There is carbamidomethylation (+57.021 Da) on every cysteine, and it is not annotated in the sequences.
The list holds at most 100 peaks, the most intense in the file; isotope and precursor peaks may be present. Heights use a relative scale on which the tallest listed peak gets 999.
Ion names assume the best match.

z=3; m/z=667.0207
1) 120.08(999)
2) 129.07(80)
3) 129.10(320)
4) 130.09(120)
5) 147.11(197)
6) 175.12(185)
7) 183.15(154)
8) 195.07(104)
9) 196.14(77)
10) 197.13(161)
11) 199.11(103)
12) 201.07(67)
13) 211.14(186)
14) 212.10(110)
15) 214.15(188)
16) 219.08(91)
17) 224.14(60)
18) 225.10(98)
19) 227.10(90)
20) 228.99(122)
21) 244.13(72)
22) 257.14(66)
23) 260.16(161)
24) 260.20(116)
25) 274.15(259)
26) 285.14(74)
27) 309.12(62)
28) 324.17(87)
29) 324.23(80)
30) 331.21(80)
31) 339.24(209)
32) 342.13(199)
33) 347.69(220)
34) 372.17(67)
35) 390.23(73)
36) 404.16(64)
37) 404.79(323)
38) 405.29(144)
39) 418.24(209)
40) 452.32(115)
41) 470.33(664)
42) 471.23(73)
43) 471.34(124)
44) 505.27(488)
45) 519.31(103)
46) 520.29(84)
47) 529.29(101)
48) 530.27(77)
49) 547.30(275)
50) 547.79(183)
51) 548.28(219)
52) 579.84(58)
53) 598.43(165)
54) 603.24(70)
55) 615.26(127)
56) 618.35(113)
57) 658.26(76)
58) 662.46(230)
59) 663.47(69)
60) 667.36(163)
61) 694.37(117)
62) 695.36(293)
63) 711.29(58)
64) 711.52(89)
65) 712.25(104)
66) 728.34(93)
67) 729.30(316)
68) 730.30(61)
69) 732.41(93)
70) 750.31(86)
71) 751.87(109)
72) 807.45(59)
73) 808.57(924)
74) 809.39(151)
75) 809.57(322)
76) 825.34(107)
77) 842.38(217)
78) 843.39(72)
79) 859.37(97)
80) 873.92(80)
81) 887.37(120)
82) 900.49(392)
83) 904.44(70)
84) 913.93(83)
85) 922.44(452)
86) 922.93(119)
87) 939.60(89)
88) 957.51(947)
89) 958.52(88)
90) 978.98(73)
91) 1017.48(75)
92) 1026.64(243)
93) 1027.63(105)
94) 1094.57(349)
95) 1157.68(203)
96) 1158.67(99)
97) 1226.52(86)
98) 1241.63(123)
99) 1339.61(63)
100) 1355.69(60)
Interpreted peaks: 147.11 [y1]; 260.20 [y2]; 470.33 [y4]; 598.43 [y5]; 711.52 [y6]; 808.57 [y7]; 404.79 [y7++]; 939.60 [y8]; 1026.64 [y9]; 1157.68 [y10]; 212.10 [b2]; 658.26 [b6]; 729.30 [b7]; 842.38 [b8]; 129.10 [y1-H2O]; 130.09 [y1-NH3]; 452.32 [y4-H2O]; 195.07 [b2-NH3]; 309.12 [b3-NH3]; 711.29 [b7-H2O]; 244.13 [TAA internal]; 324.23 [PLL internal]; 339.24 [PIK internal]; 404.16 [CTAA internal]; 662.46 [PIKPLL internal]; 405.29 [y7++ isotope]; 471.34 [y4 isotope]; 663.47 [PIKPLL internal isotope]; 730.30 [b7 isotope]; 809.57 [y7 isotope]; 1027.63 [y9 isotope]
Candidate: NPNCTAAIMSMPIKPLLK (99%)
Molecular formula: C87H151N23O24S3
Theoretical neutral mass: 1998.0464 Da
Bond coverage: 12 of 17
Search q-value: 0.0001
Order not shown by the fragments: N1-P2, N3-A6, P15-L16
Probable second peptide in the scan: QIVSHFLPEDFNFHGPANISSGVR [z=4] - 175.12 [y1]; 331.21 [y3]; 418.24 [y4]; 505.27 [y5]; 618.35 [y6]; 900.49 [y9]; 957.51 [y10]; 1094.57 [y11]; 1241.63 [y12]; 1355.69 [y13]

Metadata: Conditions of this sample: organism: Metallosphaera javensis; material: whole cells; treatment: none (host monoculture). Proteolysis was carried out with trypsin. Spectra were acquired by HCD fragmentation; the instrument was Orbitrap Exploris 480.